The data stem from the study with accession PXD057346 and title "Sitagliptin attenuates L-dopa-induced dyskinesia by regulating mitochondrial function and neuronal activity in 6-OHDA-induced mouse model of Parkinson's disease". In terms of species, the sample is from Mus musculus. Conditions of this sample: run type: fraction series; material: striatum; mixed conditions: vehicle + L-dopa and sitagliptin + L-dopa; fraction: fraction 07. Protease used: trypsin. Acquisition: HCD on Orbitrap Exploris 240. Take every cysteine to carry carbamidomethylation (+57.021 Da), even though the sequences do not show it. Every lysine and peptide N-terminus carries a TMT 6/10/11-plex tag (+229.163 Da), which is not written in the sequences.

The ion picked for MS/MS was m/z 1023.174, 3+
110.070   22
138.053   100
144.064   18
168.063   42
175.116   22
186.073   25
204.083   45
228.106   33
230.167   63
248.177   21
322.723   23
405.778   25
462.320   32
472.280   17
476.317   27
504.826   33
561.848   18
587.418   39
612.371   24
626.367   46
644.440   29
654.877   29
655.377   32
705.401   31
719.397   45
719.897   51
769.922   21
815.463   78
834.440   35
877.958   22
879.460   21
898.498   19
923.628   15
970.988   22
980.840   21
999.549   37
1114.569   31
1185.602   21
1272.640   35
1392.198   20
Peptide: KGPPLGGGEGETESADTM[+15.9949]PFVM[+15.9949]LTR [0.99]
Modified residues: oxidation on M18 and oxidation on M22
Calculated monoisotopic mass: 3066.5408 Da
Backbone bonds with an ion: 14 of 24
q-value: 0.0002
Protein: Regulator of nonsense transcripts 2 (Upf2, A2AT37)
Residues: 1149-1173
Protein's organism: Mus musculus
Measured neutral mass: 3066.500 Da
Assigned peaks:
110.070   22 unknown
138.053   100 unknown
144.064   18 unknown
168.063   42 unknown
175.116   22 y1
186.073   25 unknown
204.083   45 unknown
228.106   33 unknown
230.167   63 tag ion
248.177   21 unknown
322.723   23 b2++
405.778   25 unknown
462.320   32 unknown
472.280   17 y4-CH4SO
476.317   27 b5++
504.826   33 b6++
561.848   18 b8++
587.418   39 b1
612.371   24 unknown
626.367   46 b9++
644.440   29 b2
654.877   29 b10++
655.377   32 b10++ 13C
705.401   31 unknown
719.397   45 b11++
719.897   51 b11++ 13C
769.922   21 b12++
815.463   78 y7-CH4SO
834.440   35 b13++
877.958   22 b14++
879.460   21 y7
898.498   19 unknown
923.628   15 unknown
970.988   22 b16++
980.840   21 unknown
999.549   37 unknown
1114.569   31 unknown
1185.602   21 unknown
1272.640   35 unknown
1392.198   20 unknown